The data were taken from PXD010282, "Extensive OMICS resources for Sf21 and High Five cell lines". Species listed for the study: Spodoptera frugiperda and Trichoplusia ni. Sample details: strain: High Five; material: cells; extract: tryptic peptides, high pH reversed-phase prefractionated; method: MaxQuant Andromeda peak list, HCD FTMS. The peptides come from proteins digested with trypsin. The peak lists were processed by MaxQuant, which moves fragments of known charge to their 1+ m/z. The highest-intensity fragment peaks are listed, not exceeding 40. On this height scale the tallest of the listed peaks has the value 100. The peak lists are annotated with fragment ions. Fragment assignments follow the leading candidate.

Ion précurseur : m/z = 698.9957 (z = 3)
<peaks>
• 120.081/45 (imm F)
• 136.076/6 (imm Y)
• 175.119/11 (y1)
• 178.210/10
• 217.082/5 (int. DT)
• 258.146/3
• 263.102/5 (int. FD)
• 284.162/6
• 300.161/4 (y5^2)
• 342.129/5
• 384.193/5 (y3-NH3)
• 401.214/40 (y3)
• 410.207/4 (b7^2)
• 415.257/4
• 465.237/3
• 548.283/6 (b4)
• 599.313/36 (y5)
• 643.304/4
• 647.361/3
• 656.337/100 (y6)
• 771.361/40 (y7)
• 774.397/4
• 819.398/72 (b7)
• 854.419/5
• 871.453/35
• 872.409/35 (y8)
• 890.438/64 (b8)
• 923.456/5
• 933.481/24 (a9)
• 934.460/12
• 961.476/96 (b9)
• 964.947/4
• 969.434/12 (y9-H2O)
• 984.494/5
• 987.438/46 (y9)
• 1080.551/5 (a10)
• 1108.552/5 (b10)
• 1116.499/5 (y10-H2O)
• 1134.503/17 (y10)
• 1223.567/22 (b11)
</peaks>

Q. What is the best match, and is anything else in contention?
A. {"YRVEVGDAAFDTDGPTPER": "very strong, 99%"}

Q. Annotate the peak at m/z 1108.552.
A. m/z 1108.552: b10, the first 10 residues (YRVEVGDAAF), charge 1+.

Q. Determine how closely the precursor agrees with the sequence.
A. The calculated value is m/z 698.9957, and the resulting error is -0.1 ppm.